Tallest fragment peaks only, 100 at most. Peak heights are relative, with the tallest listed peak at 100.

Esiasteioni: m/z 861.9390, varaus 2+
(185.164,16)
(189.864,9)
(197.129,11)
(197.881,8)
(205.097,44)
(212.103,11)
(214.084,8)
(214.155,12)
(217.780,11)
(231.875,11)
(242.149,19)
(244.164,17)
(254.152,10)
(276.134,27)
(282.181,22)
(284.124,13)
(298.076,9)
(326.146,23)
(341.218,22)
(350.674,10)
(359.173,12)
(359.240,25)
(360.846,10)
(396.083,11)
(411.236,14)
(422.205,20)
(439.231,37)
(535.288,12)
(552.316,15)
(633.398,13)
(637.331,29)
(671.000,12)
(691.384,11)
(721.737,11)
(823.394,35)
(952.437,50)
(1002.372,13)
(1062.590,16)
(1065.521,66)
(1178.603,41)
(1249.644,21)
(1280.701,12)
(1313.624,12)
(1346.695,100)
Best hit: FGATPALLEADYDALR
Assignment confidence: 99%
PTMs: none
Chemical formula: C78H119N19O25
Backbone bonds with an ion: 10 of 15
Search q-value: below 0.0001
Taxon: Chlorobaculum tepidum
Residues whose order the peaks leave open: F1-G2, A10-D11, Y12-D13, A14-R16
Marked peaks: y12 at 1346.70, y9 at 1065.52, y8 at 952.44, b2 at 205.10, y10 at 1178.60, y7 at 823.39, y5 at 637.33, b3 at 276.13, y3 at 359.24, PAL internal at 282.18, y11 at 1249.64, b4-H2O at 359.17

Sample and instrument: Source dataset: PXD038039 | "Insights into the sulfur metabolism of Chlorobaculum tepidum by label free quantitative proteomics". Origin (species): Chlorobaculum tepidum TLS. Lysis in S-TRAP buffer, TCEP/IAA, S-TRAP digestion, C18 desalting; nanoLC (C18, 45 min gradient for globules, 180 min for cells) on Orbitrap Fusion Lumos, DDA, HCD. Recorded for this sample: material: whole cell lysate; time: 40 hours post incubation. For digestion, trypsin was used. The spectra were recorded with HCD fragmentation.